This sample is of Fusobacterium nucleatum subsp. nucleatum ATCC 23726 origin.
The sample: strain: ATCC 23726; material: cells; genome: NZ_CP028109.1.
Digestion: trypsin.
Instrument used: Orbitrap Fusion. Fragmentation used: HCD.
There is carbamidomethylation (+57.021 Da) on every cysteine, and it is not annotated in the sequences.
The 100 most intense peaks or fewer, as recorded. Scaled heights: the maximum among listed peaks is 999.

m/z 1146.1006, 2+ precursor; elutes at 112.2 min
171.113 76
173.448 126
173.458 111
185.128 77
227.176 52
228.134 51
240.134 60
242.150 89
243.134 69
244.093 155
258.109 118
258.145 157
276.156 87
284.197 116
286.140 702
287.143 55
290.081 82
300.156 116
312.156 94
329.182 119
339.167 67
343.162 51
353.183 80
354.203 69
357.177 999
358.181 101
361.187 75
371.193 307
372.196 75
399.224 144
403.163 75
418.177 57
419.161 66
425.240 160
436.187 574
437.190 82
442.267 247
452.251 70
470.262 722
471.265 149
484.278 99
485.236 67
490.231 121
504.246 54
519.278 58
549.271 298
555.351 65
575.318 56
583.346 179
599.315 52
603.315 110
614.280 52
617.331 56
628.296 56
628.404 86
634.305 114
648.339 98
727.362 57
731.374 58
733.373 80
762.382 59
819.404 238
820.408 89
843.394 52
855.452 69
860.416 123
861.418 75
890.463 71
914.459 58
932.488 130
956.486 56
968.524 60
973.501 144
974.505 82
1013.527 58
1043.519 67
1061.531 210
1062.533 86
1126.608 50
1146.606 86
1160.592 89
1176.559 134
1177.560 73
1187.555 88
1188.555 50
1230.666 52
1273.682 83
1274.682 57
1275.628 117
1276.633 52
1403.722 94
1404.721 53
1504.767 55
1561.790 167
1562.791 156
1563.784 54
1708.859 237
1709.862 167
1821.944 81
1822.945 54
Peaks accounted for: 171.113 VA internal; 185.128 AL internal; 227.176 LI internal; 243.134 EL internal; 258.145 a3; 276.156 y2; 284.197 VAL internal; 286.140 b3; 287.143 b3 iso1; 290.081 CE internal; 300.156 ELG internal; 329.182 a4; 339.167 b4-H2O; 357.177 b4; 358.181 b4 iso1; 399.224 DVAL internal; 403.163 ICE internal; 418.177 y3-H2O; 419.161 y3-NH3; 436.187 y3; 437.190 y3 iso1; 442.267 a5; 452.251 b5-H2O; 470.262 b5; 471.265 b5 iso1; 549.271 y4; 555.351 a6; 583.346 b6; 648.339 y5; 762.382 y6; 819.404 y7; 820.408 y7 iso1; 932.488 y8; 1043.519 y9-H2O; 1061.531 y9; 1062.533 y9 iso1; 1176.559 y10; 1177.560 y10 iso1; 1230.666 b12; 1275.628 y11; 1276.633 y11 iso1; 1403.722 y12; 1404.721 y12 iso1; 1504.767 y13; 1561.790 y14; 1562.791 y14 iso1; 1563.784 y14 iso2; 1708.859 y15; 1709.862 y15 iso1; 1821.944 y16; 1822.945 y16 iso1
Interpretation: ADVALIFGTKVDELGNVICEK - 0.99
Modifications: only the fixed ones
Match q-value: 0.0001
From protein: 3-oxoacid CoA-transferase, A subunit (ctfA, D5RCS0)
Protein positions: 149-169
Measured neutral mass: 2290.187 Da